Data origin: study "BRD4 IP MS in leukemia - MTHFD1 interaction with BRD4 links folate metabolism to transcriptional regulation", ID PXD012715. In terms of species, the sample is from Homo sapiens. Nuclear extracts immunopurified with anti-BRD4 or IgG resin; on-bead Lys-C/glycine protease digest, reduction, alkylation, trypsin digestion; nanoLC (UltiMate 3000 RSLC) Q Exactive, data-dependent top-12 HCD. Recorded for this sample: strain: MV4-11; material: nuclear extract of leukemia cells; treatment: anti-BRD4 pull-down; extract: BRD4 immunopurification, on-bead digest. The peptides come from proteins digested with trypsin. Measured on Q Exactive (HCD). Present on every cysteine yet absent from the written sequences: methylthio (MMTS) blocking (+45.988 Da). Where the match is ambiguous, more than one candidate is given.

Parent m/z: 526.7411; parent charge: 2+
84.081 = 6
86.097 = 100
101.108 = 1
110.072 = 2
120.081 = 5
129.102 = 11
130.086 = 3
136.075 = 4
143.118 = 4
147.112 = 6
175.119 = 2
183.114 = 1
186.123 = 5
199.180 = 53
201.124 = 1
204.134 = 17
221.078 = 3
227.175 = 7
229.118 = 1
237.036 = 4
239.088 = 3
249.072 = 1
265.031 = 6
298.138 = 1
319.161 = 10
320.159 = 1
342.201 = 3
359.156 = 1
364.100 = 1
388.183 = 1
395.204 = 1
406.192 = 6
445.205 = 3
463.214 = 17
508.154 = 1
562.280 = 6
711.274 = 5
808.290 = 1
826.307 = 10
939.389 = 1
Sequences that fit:
  IIDCVGSDGK	0.99
Modified residues: only the fixed ones; Chemical formula: C42H73N11O16S2; Calculated mass: 1051.4678 Da; Cleavages seen: 9 of 9; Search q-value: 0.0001; From protein: Serine-protein kinase ATM (ATM, Q13315); Protein positions: 2701-2710; Precursor neutral mass: 1051.468 Da; Order taken from the database: none
Peak annotations:
84.081 = 6 = immonium K-NH3
86.097 = 100 = immonium L/I
101.108 = 1 = immonium K
110.072 = 2 = ?
120.081 = 5 = ?
129.102 = 11 = y1-H2O
130.086 = 3 = y1-NH3
136.075 = 4 = ?
143.118 = 4 = ?
147.112 = 6 = y1
175.119 = 2 = ?
183.114 = 1 = ?
186.123 = 5 = y2-H2O
199.180 = 53 = a2
201.124 = 1 = int. ID-CO
204.134 = 17 = y2
221.078 = 3 = int. CV-CO
227.175 = 7 = b2
229.118 = 1 = int. ID
237.036 = 4 = int. DC-CO
239.088 = 3 = ?
249.072 = 1 = int. CV
265.031 = 6 = int. DC
298.138 = 1 = ?
319.161 = 10 = y3
320.159 = 1 = ?
342.201 = 3 = b3
359.156 = 1 = int. VGSD
364.100 = 1 = int. DCV
388.183 = 1 = y4-H2O
395.204 = 1 = ?
406.192 = 6 = y4
445.205 = 3 = y5-H2O
463.214 = 17 = y5
508.154 = 1 = ?
562.280 = 6 = y6
711.274 = 5 = y7
808.290 = 1 = y8-H2O
826.307 = 10 = y8
939.389 = 1 = y9